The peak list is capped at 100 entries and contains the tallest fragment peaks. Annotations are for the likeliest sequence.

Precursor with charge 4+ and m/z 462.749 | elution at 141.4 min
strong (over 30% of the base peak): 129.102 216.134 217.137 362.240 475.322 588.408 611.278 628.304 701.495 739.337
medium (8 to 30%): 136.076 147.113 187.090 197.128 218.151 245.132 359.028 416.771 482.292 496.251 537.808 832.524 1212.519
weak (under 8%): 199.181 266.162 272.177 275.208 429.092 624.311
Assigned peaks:
ion	m/z
y1-H2O	129.102
y1	147.113
SK internal	216.134
ML-CO internal	217.137
ML internal	245.132
y2	275.208
y3	362.240
y7^2+	416.771
y4	475.322
y8^2+	482.292
b4-H2O	496.251
y9-NH3^2+	537.808
y5	588.408
b5-H2O	611.278
y6	701.495
b6-H2O	739.337
y7	832.524
Suggested sequence: EIRDDQQMMLLLSKK (0.99)
Mods: none | Molecular formula: C78H138N22O25S2 | Backbone bonds with an ion: 8 of 14 | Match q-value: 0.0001 | Source protein: DNA-binding transcriptional dual regulator (fnrA, Q88F34) | Position in protein: 145-159 | Organism: Pseudomonas putida | Measured neutral mass: 1846.967 Da | Stretches of unproven order: E1-Q7

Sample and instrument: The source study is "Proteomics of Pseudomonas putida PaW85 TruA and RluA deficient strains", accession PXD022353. The analysed material came from Pseudomonas putida KT2440. Sample details: strain: PaW85 (KT2440 isogenic); material: whole cells; genotype: truA deletion; medium: M9 glucose + casamino acids; time: mid-log phase. Protease for the digest: trypsin. MS used: LTQ Orbitrap XL.